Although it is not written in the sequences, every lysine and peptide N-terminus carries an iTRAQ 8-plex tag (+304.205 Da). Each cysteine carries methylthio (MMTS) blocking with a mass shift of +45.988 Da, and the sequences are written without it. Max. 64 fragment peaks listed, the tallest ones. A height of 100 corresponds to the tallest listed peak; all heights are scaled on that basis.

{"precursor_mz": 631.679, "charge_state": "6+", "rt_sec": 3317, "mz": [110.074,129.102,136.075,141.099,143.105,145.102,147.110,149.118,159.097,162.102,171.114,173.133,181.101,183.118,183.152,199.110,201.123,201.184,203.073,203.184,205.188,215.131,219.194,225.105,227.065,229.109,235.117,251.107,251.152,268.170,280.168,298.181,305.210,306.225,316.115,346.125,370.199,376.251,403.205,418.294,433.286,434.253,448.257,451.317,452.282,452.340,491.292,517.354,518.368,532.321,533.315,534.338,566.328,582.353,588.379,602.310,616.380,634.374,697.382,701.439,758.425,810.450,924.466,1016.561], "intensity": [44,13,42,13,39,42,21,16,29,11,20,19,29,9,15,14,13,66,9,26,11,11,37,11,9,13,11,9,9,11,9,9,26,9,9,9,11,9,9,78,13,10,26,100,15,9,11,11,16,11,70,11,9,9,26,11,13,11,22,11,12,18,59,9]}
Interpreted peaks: [(110.074, "imm H"), (136.075, "imm Y"), (305.210, "cleaved tag"), (346.125, "internal TED"), (418.294, "b1+"), (451.317, "y1+"), (533.315, "b2+"), (588.379, "y2+"), (758.425, "y11++"), (924.466, "b5+"), (1016.561, "y6+")]
First choice: LDYNNIPTVVFSHPPIGTVGLTEDEAIHK (confidence 90%)
Chemical formula: C158[13C]14H270N42[15N]2O51 | Monoisotopic mass: 3784.0297 Da | Share of listed intensity explained: 36% | Bond coverage: 7 of 28 | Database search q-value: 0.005 | Organism: Homo sapiens | Order not fixed by the main ion series: Y3-N5, I6-T18, V19-E23, D24-I27

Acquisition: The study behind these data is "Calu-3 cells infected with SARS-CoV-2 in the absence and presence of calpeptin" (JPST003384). The analysed material came from Homo sapiens. Conditions of this sample: strain: Calu-3; material: cells. The digest was prepared with trypsin. For these measurements the instrument was TripleTOF 5600.